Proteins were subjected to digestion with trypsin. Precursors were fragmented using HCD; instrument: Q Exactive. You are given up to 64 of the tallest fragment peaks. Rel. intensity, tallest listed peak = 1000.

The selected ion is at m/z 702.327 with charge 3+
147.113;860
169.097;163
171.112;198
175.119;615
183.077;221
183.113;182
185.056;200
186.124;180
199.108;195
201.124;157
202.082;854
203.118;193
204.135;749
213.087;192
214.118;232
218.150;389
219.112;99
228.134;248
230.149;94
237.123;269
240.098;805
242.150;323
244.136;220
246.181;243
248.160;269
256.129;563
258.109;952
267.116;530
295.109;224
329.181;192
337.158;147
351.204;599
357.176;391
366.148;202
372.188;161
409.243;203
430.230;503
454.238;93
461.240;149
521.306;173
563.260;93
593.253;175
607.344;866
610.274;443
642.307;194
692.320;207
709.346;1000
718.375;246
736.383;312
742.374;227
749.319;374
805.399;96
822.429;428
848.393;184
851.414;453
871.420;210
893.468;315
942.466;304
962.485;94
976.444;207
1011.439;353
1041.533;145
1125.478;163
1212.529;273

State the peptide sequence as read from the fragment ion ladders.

The 3+ precursor at m/z 702.327 corresponds to a neutral mass of 2103.959 Da.

y ions read from the C-terminal end; the starting point is water plus a proton (19.018):
y1 147.113: +128.095 = K
y2 246.181: +99.068 = V
y3 409.243: +163.062 = Y
y5 607.344: +198.101 = a gap (could be P + T, in either order)
y6 736.383: +129.039 = E
y7 851.414: +115.031 = D
y8 1011.439: +160.025 = C(+57.02)
y9 1125.478: +114.039 = N
y10 1212.529: +87.051 = S
From: last y ion; to: whole peptide (MH+); difference: 892.44 = a gap (residues unknown)

Reading the b ions from the N-terminus, with a proton (1.007) as the start:
b(n) 337.158: +336.151 = a gap (residues unknown)
b(n) 610.274: +273.116 = a gap (could be C(+57.02) + L/I, or S + W, in either order)
b(n) 709.346: +99.072 = V
b(n) 822.429: +113.083 = L/I
b(n) 893.468: +71.039 = A

The steps fix [336.151][273.116]VLASNC(cam)DE[198.101]YVK, where a mass stands for residues that they leave open. I and L are not distinguished.

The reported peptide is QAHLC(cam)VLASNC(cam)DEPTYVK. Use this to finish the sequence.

- QAH: calculated 336.155, observed 336.151
- LC(cam): calculated 273.115, observed 273.116
- PT: calculated 198.100, observed 198.101
Peptide mass: 2103.972 Da (calculated).

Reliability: probable, 90%
What each peak is: 709.346: b6 | 607.344: y5 | 147.113: y1 | 851.414: y7 | 610.274: b5 | 822.429: b7 | 1011.439: y8 | 893.468: b8 | 736.383: y6 | 1212.529: y10 | 718.375: y6-H2O | 246.181: y2 | 183.077: b2-NH3 | 692.320: b6-NH3 | 409.243: y3 | 593.253: b5-NH3 | 1125.478: y9 | 461.240: internal PTYV | 337.158: b3 | 805.399: b7-NH3 | 962.485: b9-H2O